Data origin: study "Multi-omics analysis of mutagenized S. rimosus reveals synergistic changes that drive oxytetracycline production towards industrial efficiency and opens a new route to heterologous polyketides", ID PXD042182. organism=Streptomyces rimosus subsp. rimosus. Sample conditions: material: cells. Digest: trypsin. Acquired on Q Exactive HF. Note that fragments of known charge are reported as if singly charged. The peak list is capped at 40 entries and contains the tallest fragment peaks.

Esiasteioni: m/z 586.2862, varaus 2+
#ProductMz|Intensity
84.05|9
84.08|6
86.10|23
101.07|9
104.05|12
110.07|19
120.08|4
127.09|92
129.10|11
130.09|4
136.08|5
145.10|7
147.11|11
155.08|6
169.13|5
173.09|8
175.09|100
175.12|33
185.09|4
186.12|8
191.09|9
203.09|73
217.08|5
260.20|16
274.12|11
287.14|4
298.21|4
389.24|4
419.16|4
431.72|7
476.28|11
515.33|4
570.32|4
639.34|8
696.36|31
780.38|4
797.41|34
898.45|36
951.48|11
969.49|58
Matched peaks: 84.05 [E-H2O immonium], 84.08 [K-NH3 immonium], 86.10 [L/I immonium], 104.05 [M immonium], 129.10 [y_1-H2O], 130.09 [y_1-NH3], 136.08 [Y immonium], 145.10 [internal-AT-CO], 147.11 [y_1], 155.08 [internal-AT-H2O], 173.09 [internal-AT], 175.09 [a_2], 203.09 [b_2], 217.08 [internal-SE], 260.20 [y_2], 274.12 [b_3], 389.24 [y_3], 476.28 [y_4], 639.34 [y_5], 696.36 [y_6], 780.38 [y_7-NH3], 797.41 [y_7], 898.45 [y_8], 951.48 [y_9-H2O], 969.49 [y_9]
Interpretation: AMATTGYSELK - 99%
PTMs: none
Molecular formula: C50H82N12O18S
Monoisotopic mass: 1170.5591 Da
Intensity explained: 71%
Backbone bonds with an ion: 9 of 10
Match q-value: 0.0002
Measured neutral mass: 1170.558 Da
Order taken from the database: A1-M2